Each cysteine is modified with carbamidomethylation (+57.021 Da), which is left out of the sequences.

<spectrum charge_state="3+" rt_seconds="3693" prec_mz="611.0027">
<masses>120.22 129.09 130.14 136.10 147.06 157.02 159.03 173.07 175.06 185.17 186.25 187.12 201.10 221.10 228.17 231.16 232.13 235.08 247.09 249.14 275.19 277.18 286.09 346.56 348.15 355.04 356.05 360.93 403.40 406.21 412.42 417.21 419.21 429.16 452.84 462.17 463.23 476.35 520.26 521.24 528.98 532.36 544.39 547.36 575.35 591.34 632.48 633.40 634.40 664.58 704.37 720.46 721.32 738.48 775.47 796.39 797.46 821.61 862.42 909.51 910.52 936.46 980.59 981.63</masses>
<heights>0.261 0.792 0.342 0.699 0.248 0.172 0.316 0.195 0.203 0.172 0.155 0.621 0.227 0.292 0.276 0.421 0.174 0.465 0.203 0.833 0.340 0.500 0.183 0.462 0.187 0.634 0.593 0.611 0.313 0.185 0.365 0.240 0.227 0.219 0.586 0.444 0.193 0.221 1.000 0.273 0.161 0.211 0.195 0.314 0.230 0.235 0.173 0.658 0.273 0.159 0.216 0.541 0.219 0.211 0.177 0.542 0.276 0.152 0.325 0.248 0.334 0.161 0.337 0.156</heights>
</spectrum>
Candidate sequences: {"EFVKPHLALYIGGMGAK": "99%"}
Modified residues: none
Mass error: +0.0 ppm
Backbone bonds with an ion: 12 of 16
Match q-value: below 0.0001
Precursor neutral mass: 1829.986 Da
Residues the ladder does not order: E1-F2, V3-K4, P5-H6, G15-A16
Marked peaks:
120.22	immonium F
129.09	y(1)-H2O
136.10	immonium Y
147.06	y(1)
249.14	a(2)
275.19	y(3)
277.18	b(2)
348.15	a(3)
406.21	y(4)
462.17	b(8)^2
463.23	y(5)
476.35	a(4) or b(13)^3
520.26	y(6)
521.24	y(6) iso1
547.36	y(11)^2
633.40	y(7)
634.40	y(7) iso1
664.58	y(13)^2
720.46	b(6)-H2O
721.32	b(6)-H2O iso1
738.48	b(6)
796.39	y(8)
797.46	y(8) iso1
909.51	y(9)
980.59	y(10)
981.63	y(10) iso1

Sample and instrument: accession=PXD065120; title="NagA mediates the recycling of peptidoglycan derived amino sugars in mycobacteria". The sample analysed here came from Mycolicibacterium smegmatis. Digestion: trypsin. Mass spectrometer: Orbitrap Fusion. Fragment m/z values are accurate only to about 0.5.